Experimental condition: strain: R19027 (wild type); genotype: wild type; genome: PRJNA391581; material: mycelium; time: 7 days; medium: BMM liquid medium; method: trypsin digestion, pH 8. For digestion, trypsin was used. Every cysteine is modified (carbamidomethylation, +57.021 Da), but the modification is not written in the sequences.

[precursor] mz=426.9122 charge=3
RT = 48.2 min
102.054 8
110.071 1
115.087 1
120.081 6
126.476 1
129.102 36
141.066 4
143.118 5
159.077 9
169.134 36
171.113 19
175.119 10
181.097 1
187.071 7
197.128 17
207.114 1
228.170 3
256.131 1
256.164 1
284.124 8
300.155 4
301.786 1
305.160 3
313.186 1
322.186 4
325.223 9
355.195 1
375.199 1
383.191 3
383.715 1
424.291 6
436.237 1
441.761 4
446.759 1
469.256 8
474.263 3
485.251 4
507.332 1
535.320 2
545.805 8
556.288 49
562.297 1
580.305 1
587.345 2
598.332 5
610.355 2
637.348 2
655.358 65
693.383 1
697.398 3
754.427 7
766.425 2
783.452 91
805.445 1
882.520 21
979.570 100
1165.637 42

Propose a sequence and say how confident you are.
IGEPVKVSFFR
ID confidence: 0.99

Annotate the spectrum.
175.119 y1+; 322.186 y2+; 469.256 y3+; 556.288 y4+; 655.358 y5+; 783.452 y6+; 882.520 y7+; 441.761 y7++; 979.570 y8+; 1165.637 y10+; 171.113 b2+; 300.155 b3+; 305.160 y2-NH3+; 637.348 y5-H2O+; 766.425 y6-NH3+; 383.715 y6-NH3++; 545.805 y9-H2O++; 143.118 a2+; 159.077 internal GE-CO; 169.134 internal PV-CO; 187.071 internal GE; 197.128 internal PV; 228.170 internal VK; 284.124 internal GEP; 325.223 internal PVK; 383.191 internal GEPV; 424.291 internal PVKV; 102.054 imm(E); 120.081 imm(F)
Apparently also in the isolation window: VGVLYFR, charge 2, m/z 427.25; its peaks: 256.164 b3+; 485.251 y3+; 598.332 y4+; 754.427 y6+